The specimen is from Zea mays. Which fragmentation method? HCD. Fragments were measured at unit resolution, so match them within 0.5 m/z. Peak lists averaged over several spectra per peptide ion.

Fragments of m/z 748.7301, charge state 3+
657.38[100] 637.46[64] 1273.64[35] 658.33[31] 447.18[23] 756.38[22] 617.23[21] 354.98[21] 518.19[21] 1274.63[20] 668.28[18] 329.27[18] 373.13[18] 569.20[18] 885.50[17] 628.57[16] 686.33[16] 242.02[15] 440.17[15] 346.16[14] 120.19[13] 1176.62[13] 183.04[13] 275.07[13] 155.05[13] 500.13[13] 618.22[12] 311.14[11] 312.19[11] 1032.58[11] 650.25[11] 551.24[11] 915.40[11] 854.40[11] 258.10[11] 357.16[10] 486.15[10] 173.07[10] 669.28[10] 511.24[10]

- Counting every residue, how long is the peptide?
  The peptide has 21 residues.

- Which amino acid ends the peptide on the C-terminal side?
  Lysine [K].

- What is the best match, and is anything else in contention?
  - EENITVVSVPGSFEVPITAQK [confident, 99%]

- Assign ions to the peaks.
  120.19 imm(F)
258.10 y2-NH3
275.07 y2
346.16 y3
373.13 b3
447.18 y4
486.15 b4
551.24 y10-H2O^2
569.20 b5-H2O
637.46 y12^2
657.38 y6
658.33 y6 iso1
668.28 b6-H2O
686.33 b6
756.38 y7
854.40 b8-H2O
885.50 y8
1032.58 y9
1176.62 y11
1273.64 y12
1274.63 y12 iso1

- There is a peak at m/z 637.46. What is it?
  The ion y12^2 accounts for m/z 637.46: the last 12 residues (PGSFEVPITAQK), charge 2+.